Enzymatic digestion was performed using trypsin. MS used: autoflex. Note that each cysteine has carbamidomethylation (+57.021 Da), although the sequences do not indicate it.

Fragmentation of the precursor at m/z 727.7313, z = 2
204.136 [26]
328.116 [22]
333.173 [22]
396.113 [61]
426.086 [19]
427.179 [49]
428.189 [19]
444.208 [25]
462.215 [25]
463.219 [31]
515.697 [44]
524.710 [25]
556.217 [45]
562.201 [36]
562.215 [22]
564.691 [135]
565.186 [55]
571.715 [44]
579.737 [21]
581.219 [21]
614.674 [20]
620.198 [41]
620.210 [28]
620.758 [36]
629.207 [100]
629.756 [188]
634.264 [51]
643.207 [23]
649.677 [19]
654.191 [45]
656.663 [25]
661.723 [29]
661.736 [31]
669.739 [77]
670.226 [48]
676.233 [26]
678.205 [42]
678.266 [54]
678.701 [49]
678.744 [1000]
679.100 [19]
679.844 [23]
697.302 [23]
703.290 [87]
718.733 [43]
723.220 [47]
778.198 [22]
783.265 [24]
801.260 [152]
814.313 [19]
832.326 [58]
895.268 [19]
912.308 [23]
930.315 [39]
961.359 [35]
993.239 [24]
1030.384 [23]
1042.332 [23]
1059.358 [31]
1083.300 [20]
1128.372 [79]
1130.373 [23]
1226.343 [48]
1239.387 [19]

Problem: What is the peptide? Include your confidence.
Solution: VES(ph)EES(ph)GDEEGK
Estimated confidence: 99%

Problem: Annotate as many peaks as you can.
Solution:
y2 204.136
y3 333.173
b3 396.113
int(ES(ph)E) 426.086
b4-H3PO4 427.179
y4-H2O 444.208
y4 462.215
b5-H3PO4 556.217
y10-H3PO4(2+) 564.691
y11-H3PO4(2+) 629.207
y6 634.264
b5 654.191
y11(2+) 678.205
y11(2+) iso1 678.701
parent-H3PO4(2+) 678.744
y7-H3PO4 703.290
parent-H2O(2+) 718.733
b6-H3PO4 723.220
y7-H2O 783.265
y7 801.260
y8-H3PO4 832.326
b8-H3PO4 895.268
y8-H2O 912.308
y8 930.315
y9-H3PO4 961.359
b8 993.239
y9-NH3 1042.332
y9 1059.358
y10-H3PO4 1128.372
y10 1226.343

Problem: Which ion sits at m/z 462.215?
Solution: That peak, m/z 462.215, is y4: the last 4 residues (EEGK), charge 1+.

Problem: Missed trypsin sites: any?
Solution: It has none.

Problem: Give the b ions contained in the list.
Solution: b3, b5 and b8.

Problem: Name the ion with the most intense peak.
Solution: mz=678.744; ion=parent-H3PO4(2+); description=the whole peptide after loss of phosphoric acid